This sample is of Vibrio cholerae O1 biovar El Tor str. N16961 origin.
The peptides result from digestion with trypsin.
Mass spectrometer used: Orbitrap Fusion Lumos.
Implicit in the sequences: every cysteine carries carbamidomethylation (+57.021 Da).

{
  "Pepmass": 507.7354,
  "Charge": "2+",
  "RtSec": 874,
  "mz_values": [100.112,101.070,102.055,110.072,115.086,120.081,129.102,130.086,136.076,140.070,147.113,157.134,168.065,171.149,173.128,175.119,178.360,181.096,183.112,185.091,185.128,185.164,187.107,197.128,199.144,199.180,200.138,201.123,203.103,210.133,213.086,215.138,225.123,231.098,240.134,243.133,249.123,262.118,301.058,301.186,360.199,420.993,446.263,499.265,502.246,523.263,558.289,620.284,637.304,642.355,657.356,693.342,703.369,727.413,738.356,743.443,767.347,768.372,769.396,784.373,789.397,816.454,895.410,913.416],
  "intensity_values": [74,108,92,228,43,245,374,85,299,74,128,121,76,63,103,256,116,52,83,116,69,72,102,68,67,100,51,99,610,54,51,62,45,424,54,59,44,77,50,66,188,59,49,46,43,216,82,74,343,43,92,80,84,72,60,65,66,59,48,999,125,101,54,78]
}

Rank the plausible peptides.
TEFNYGQR [almost certain]

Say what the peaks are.
imm(Q) at 101.070 | imm(E) at 102.055 | imm(F) at 120.081 | imm(Y) at 136.076 | y1 at 175.119 | a2 at 203.103 | b2-H2O at 213.086 | b2 at 231.098 | int(FN) at 262.118 | y3 at 360.199 | y4 at 523.263 | y5-NH3 at 620.284 | y5 at 637.304 | y6-NH3 at 767.347 | y6 at 784.373 | y7-H2O at 895.410 | y7 at 913.416

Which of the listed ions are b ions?
b2.

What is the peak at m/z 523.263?
At m/z 523.263 the ion is y4, which denotes the last 4 residues (YGQR), charge 1+.